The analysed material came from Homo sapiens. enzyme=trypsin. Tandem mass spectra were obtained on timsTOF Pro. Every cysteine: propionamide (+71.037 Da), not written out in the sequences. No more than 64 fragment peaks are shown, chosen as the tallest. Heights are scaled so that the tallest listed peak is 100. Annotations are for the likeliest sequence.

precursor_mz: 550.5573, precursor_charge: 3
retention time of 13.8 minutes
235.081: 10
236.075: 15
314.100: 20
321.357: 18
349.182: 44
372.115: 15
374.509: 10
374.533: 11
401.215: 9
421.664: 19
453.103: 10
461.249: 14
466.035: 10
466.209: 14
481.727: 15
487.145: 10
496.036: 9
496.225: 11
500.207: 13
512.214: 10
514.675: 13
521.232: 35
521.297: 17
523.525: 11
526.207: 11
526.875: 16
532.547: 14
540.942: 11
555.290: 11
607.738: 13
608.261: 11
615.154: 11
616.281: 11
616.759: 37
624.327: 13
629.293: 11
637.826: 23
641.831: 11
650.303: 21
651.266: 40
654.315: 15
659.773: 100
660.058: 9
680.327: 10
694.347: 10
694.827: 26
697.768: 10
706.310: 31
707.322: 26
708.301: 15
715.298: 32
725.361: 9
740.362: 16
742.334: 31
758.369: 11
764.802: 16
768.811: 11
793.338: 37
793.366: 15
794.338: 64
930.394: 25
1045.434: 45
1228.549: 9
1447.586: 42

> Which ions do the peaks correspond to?
b3-H2O (314.100) | y3 (349.182) | y5 (521.232) | internal-SWDH (526.207) | y12-NH3^2+ (607.738) | y13-NH3^2+ (651.266) | y13^2+ (659.773) | y8 (706.310) | y14-H2O^2+ (715.298) | y9 (793.338) | y10 (930.394) | y11 (1045.434) | y14 (1447.586)

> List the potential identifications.
DSESWDHSGGAGDSSR (prob. 0.99)

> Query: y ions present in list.
y3, y5, y8, y9, y10, y11, y13 and y14.

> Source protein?
Rabphilin-3A (RPH3A, Q9Y2J0), residues 247 to 262.

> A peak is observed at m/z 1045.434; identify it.
It is y11 at m/z 1045.434: the last 11 residues (DHSGGAGDSSR), charge 1+.

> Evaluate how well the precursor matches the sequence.
theoretical_mz=550.5523; error=+9.1 ppm.